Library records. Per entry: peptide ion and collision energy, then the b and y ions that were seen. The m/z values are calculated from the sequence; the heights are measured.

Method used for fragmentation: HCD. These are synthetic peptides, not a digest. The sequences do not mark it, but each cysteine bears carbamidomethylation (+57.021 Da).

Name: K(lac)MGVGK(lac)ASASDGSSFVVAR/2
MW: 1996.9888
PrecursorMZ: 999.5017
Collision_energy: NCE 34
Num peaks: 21
175.119 21 y1
246.156 10 y2
332.164 34 b2
345.224 11 y3
389.185 64 b3
444.293 7 y4
488.254 8 b4
545.275 7 b5
591.361 4 y5
678.393 5 y6
745.391 4 b6
822.447 59 y8
937.474 16 y9
1024.506 44 y10
1095.543 36 y11
1182.575 94 y12
1253.612 100 y13
1453.728 24 y14
1510.750 86 y15
1609.818 9 y16
1666.839 26 y17

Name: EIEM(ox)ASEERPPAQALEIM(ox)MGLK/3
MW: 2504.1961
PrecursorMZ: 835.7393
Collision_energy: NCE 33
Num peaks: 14
147.113 100 y1
159.113 12 y3++
243.134 57 b2
260.197 49 y2
317.218 30 y3
448.259 27 y4
707.875 18 y13++
708.378 26 y6
785.926 15 y14++
850.447 39 y15++
914.968 59 y16++
950.505 20 y8
958.484 67 y17++
994.003 69 y18++

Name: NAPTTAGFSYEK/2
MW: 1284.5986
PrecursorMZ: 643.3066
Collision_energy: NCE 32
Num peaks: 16
147.113 67 y1
186.087 35 b2
276.155 19 y2
283.140 44 b3
384.188 31 b4
439.219 23 y3
526.251 48 y4
550.767 40 y10++
586.285 26 y11++
613.294 32 b7
673.319 14 y5
730.341 54 y6
801.378 50 y7
902.425 100 y8
1003.473 25 y9
1100.526 27 y10